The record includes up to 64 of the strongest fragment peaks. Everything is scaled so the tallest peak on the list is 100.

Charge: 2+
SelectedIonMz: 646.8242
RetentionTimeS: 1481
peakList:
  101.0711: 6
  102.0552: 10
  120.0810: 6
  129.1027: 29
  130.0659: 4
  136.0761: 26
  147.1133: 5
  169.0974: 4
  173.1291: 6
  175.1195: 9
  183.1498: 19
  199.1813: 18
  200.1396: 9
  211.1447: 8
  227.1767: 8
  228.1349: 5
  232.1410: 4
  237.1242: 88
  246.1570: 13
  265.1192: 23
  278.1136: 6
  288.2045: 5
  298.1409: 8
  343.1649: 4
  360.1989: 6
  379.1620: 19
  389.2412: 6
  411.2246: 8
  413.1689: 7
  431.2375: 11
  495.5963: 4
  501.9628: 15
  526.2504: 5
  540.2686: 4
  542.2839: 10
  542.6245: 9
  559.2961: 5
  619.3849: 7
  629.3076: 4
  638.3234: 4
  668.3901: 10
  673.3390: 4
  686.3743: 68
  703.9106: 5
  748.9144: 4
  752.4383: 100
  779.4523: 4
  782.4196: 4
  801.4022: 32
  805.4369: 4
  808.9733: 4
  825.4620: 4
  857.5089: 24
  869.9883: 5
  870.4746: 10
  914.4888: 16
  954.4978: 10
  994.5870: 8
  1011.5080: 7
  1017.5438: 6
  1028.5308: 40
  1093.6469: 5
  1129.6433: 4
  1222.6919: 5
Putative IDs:
1) TYNIDPAEIEK | 0.99
Modifications: none; Formula: C57H89N13O21; Calculated mass: 1291.6296 Da; Intensity explained: 48%; Backbone bonds with an ion: 6 of 10; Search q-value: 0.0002; Neutral mass: 1291.634 Da; Order not fixed by the main ion series: T1-Y2, P6-E8, I9-E10
Fragment matches: {"237.1242": "a2", "686.3743": "y6", "1028.5308": "y9", "801.4022": "y7", "129.1027": "y1-H2O", "136.0761": "imm(Y)", "265.1192": "b2", "379.1620": "b3", "914.4888": "y8", "102.0552": "imm(E)", "411.2246": "int(PAEI)", "298.1409": "int(PAE)", "1011.5080": "y9-NH3", "413.1689": "int(DPAE)", "389.2412": "y3", "147.1133": "y1", "343.1649": "int(NID)", "540.2686": "int(PAEIE)"}
Probable co-eluting peptide: ILPIPAIEVSKKELHPR, charge 3, m/z 647.40; its peaks: y1 175.1195, b2 227.1767, y6 779.4523, y8 994.5870, y9 1093.6469, y10 1222.6919

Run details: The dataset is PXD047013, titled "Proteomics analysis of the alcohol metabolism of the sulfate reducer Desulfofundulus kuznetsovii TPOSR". The analysed material came from Desulfofundulus sp. TPOSR. Protease: trypsin. Spectra were recorded on Orbitrap Exploris 480 using HCD fragmentation.